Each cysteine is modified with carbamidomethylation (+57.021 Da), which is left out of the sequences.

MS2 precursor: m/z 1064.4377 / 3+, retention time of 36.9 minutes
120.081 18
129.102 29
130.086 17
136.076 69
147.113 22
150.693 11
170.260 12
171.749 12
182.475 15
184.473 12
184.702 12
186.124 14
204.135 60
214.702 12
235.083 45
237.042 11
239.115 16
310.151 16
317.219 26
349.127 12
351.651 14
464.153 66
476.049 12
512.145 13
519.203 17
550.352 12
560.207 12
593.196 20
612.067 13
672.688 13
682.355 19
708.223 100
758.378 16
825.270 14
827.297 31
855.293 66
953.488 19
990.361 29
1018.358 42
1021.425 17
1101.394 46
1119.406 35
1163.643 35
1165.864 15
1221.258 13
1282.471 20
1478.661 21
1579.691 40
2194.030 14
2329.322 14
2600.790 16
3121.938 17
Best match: HN[Ammonia-loss]GGDEDFYTYGSSVTYSCDRDFSMLGK
Chance of being right: 0.75
Alternative assignments: something else (0.25)
Precursor neutral mass: 3190.291 Da
Marked peaks:
ion	m/z
y1	147.113
y2	204.135
y3	317.219
y6	682.355
y8	953.488
y13	1579.691
b2	235.083
b4	349.127
b5	464.153
b6	593.196
b7	708.223
b8	855.293
b9	1018.358
b10	1119.406
b10++	560.207
b11	1282.471
y1-H2O	129.102
y1-NH3	130.086
y2-H2O	186.124
b10-H2O	1101.394
a8	827.297
a9	990.361
int(SCDR)	519.203
imm F	120.081
imm Y	136.076

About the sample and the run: The protein sample was treated with trypsin for digestion. Analysis was carried out on Q Exactive.